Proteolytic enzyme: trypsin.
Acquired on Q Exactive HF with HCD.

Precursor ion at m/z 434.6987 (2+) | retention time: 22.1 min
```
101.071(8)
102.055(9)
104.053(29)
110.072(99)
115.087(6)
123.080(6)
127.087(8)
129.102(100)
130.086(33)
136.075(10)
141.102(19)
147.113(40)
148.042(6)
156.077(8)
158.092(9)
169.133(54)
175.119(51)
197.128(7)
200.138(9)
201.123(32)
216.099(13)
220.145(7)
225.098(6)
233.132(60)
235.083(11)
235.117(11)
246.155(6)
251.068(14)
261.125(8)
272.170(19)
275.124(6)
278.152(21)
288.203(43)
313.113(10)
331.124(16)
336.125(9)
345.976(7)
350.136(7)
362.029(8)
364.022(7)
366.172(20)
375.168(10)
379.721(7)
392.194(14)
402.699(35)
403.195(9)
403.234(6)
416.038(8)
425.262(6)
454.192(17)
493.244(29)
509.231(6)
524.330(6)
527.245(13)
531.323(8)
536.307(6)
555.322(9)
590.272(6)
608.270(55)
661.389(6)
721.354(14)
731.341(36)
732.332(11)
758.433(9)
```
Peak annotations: y1 +K at 147.113; y2 +M at 278.152; y3 +N at 392.194; y4 +T at 493.244; y5 +D at 608.270; y6 +L at 721.354; b2 +M(+15.99)L at 261.125; y1-H2O at 129.102; y1-NH3 at 130.086; y3-NH3 at 375.168; b2-CH4SO at 197.128; b5-CH4SO at 527.245; a2 at 233.132; precursor-CH4SO^2 at 402.699; int(DTN-H2O) at 313.113; int(DTN) at 331.124; imm M at 104.053
Peptide matches:
- M(+15.99)LDTNMK: almost certain
Modified residues: oxidation on M1
Formula: C34H61N9O13S2
Intensity explained: 42%
Cleavages seen: 6 of 6
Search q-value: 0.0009
Precursor neutral mass: 867.383 Da
Order not shown by the fragments: none